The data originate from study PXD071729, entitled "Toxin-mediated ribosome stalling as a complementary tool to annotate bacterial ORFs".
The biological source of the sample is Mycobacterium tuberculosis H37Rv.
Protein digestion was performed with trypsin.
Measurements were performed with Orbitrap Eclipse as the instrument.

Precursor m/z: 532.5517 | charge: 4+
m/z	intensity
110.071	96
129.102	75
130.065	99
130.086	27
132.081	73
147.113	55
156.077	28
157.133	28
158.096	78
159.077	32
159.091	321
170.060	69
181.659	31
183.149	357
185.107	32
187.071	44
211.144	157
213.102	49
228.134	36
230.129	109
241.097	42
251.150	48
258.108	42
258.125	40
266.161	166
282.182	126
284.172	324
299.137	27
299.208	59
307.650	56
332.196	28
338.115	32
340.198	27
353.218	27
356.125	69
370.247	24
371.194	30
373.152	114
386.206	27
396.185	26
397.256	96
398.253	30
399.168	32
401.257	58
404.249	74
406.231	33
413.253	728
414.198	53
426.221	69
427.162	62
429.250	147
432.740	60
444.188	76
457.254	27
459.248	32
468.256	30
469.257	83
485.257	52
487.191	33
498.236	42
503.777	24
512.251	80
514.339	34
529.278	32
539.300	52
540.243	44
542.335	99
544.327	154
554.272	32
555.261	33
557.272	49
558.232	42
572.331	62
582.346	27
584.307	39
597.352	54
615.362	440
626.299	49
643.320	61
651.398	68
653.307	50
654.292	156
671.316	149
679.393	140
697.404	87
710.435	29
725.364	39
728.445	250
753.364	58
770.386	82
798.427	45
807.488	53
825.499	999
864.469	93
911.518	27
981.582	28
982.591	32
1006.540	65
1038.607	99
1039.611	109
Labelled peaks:
mz,ion
426.221,y4
539.300,y5 +L
864.469,y8 +PDL
432.740,y8++
468.256,y9++ +A
1006.540,y10 +A
503.777,y10++
406.231,y12+++ +PI
459.248,b4
230.129,b4++
572.331,b5 +L
798.427,b7 +PE
911.518,b8 +I
157.133,a2
110.071,imm(H)
Putative IDs:
* LAHHLPEIPIAAPDLLGHGR, 0.90
Theoretical neutral mass: 2126.1749 Da; Matched intensity: 9%; Taxon: Mycobacterium tuberculosis; Precursor neutral mass: 2126.178 Da; Residues whose order the peaks leave open: L1-H4, P6-E7, P9-I10, P13-L15, G17-R20
Probable co-eluting peptide: WADALGGVPLAFIHK, 3+, precursor 532.30. Ions: y1 147.113, b2 258.125, y2 284.172, b3 373.152, y3 397.256, b4 444.188, y4 544.327, b5 557.272, y5 615.362, b7 671.316, y6 728.445, b8 770.386, y7 825.499, y9 981.582, y10 1038.607